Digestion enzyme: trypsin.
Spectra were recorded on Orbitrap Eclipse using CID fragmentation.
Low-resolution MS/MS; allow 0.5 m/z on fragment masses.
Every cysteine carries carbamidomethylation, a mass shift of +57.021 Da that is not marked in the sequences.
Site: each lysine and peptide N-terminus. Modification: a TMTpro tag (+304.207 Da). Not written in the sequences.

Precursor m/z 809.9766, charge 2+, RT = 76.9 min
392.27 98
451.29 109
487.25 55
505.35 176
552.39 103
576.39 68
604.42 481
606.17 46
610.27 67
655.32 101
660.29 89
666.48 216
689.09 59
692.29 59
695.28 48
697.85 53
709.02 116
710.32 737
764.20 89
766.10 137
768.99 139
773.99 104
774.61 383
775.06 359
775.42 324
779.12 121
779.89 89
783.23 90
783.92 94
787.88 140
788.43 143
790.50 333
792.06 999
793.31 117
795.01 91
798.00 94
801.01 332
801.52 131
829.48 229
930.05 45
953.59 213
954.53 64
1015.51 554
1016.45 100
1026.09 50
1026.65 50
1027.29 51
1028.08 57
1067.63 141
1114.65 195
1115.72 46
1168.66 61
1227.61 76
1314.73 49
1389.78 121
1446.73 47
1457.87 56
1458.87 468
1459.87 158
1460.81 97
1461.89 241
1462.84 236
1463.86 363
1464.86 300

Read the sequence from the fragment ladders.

Precursor at m/z 809.9766 and 2+, hence neutral mass 1617.939 Da.

The y series is read from the C-terminus and starts from water plus a proton (19.018):
y1 451.29: +432.27 = K(+304.21)
y2 552.39: +101.10 = T
y3 666.48: +114.09 = N
y4 829.48: +163.00 = Y
y5 1015.51: +186.03 = W
y6 1114.65: +99.14 = V
y7 1227.61: +112.96 = L/I
Last y ion to MH+: 391.34 = S with the terminal +304.21

Starting from a proton (1.007), the b series reads from the N-terminus:
b1 392.27: +391.26 = S with the terminal +304.21
b2 505.35: +113.08 = L/I
b3 604.42: +99.07 = V
b4 790.50: +186.08 = W
b5 953.59: +163.09 = Y
b6 1067.63: +114.04 = N
b7 1168.66: +101.03 = T
Last b ion to MH+ minus water: 432.28 = K(+304.21)

We match the spectrum to SLVWYNTK, calculated mass 1617.938 Da. These steps cannot tell L from I.

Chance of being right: 99%
Peaks accounted for:
  451.29 y1 +K
  552.39 y2 +T
  666.48 y3 +N
  829.48 y4 +Y
  1015.51 y5 +W
  1114.65 y6 +V
  1227.61 y7 +L
  392.27 b1 +S
  505.35 b2 +L
  604.42 b3 +V
  790.50 b4 +W
  953.59 b5 +Y
  1067.63 b6 +N
  1168.66 b7 +T
  487.25 b2-18
  576.39 a3
  801.01 prec-18^2
  954.53 b5 13C
  1016.45 y5 13C
  1115.72 y6 13C